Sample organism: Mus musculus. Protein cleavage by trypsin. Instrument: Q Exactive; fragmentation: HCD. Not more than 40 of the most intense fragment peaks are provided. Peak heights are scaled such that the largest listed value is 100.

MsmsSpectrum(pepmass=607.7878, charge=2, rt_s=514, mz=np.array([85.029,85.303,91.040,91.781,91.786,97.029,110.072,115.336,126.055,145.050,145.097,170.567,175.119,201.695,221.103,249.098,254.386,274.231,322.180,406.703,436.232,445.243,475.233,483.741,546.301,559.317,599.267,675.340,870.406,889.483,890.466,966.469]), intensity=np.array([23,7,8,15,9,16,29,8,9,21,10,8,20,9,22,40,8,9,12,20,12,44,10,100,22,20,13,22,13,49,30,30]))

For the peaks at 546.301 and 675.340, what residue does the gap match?
The gap is 129.039, which matches glutamate (E), residue mass 129.043.

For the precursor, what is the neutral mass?
It is 1213.561 Da, since (m/z − 1.00728) × 2 gives that value.

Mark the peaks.
ion	m/z
y(9)++	483.741
b(2)	249.098
y(9)	966.469
Imm-H	110.072
y(5)	546.301
y(6)	675.340
a(2)	221.103
y(7)++	406.703
y(1)	175.119
precursor-NH3++	599.267
y(9)-NH3++	475.233

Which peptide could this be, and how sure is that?
[Gln->pyro-Glu]-QHPGHETAAQR (99%)

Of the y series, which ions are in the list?
y1, y5, y6, y7 and y9.

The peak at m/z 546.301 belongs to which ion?
What appears at m/z 546.301 is y(5), namely the last 5 residues (TAAQR), charge 1+.

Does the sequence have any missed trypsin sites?
No.

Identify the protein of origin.
Inosine-5'-monophosphate dehydrogenase (Impdh1, F7DEU6), residues 33 to 43.